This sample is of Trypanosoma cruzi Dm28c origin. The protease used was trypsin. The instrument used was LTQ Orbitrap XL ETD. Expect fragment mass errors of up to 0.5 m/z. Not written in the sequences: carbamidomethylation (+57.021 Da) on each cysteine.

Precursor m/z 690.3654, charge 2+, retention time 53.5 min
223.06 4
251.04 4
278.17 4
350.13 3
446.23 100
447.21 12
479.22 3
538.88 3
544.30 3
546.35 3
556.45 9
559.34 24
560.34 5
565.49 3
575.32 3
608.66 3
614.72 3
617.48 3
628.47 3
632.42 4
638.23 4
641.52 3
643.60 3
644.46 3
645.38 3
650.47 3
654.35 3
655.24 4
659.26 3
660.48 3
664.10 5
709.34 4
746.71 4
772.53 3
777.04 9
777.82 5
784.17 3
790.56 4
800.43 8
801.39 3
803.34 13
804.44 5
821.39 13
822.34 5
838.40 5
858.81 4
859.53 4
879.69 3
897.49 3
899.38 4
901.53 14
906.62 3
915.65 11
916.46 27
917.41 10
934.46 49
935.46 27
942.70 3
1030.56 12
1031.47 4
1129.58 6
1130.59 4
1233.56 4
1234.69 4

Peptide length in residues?
12 amino acid residues.

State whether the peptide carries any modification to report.
None.

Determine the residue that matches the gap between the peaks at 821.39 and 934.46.
The observed gap, 113.07, agrees with the residue mass of leucine or isoleucine (L/I), 113.08.

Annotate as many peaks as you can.
278.17 y2
446.23 y4
559.34 y5
800.43 y7
901.53 y8
1030.56 y9
1129.58 y10
251.04 b2
350.13 b3
479.22 b4
821.39 b7
934.46 b8
1233.56 b11
654.35 y6-H2O
556.45 y10-H2O^2+
803.34 b7-H2O
916.46 b8-H2O
223.06 a2
447.21 y4 isotope
560.34 y5 isotope
801.39 y7 isotope
822.34 b7 isotope
935.46 b8 isotope
1130.59 y10 isotope

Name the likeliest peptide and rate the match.
SYVETQLLPAMK, 0.99

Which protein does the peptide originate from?
Acetylornithine deacetylase (TCDM_10814, V5B6I6), residues 369 to 380.

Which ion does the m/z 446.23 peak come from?
m/z 446.23 is identified as y4, representing the last 4 residues (PAMK), charge 1+.

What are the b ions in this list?
b2, b3, b4, b7, b8 and b11.